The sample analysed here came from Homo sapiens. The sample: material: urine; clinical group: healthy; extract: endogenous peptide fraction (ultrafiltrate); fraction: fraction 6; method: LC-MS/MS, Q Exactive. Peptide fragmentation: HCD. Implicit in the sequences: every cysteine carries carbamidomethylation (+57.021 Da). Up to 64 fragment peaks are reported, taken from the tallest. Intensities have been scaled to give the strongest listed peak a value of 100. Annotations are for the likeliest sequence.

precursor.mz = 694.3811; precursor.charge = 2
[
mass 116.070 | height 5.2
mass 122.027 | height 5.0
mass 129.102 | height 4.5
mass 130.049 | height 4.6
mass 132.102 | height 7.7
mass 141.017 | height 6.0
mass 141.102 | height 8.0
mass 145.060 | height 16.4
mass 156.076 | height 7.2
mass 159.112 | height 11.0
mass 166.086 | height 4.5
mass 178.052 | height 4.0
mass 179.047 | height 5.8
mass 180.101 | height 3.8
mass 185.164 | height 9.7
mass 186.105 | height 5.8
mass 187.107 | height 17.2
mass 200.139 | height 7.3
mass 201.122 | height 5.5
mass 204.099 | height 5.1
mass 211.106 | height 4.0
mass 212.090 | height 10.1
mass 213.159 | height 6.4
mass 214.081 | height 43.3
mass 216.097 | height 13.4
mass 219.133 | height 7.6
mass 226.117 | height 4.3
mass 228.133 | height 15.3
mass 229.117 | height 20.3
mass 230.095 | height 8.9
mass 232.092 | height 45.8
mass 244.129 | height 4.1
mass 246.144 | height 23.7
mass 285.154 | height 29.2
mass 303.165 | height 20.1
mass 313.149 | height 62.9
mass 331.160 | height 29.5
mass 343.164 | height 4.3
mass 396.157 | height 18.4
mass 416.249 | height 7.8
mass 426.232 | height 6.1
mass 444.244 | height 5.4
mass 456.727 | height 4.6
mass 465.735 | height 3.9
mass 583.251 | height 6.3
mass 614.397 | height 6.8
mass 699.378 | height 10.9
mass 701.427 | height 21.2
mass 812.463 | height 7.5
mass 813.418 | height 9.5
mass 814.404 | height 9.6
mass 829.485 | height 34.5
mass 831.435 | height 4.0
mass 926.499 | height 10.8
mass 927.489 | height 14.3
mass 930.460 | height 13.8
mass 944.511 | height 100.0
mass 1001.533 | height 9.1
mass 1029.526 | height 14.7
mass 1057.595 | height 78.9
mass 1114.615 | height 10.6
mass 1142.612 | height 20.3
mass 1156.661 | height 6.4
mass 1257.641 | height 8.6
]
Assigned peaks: y1 +L 132.102, y2 +N 246.144, y5 +RVL 614.397, y6 +S 701.427, y7 +Q 829.485, y8 +D 944.511, y9 +I 1057.595, y10 +V 1156.661, b2 +SG 145.060, b3 +S 232.092, b4 +V 331.160, b5 +I 444.244, b9 930.460, b9++ 465.735, b10 +V 1029.526, b11 +L 1142.612, y2-H2O 228.133, y2-NH3 229.117, y7-NH3 812.463, y8-H2O 926.499, y8-NH3 927.489, b3-H2O 214.081, b4-H2O 313.149, b5-H2O 426.232, b9-H2O++ 456.727, a3 204.099, a4 303.165, a5 416.249, a10 1001.533, a11 1114.615, int. SV-CO 159.112, int. VI-CO 185.164, int. SV 187.107, int. VI 213.159, int. QS 216.097, int. GSV-H2O 226.117, int. GSV 244.129
Likeliest peptide: SGSVIDQSRVLNL, 0.99
Chemical formula: C58H102N18O21 | Monoisotopic mass: 1386.7467 Da | Share of listed intensity explained: 78% | Backbone bonds with an ion: 11 of 12 | Protein: Uromodulin (UMOD, P07911) | Position in protein: 589-601 | Neutral mass: 1386.748 Da | Stretches of unproven order: S1-G2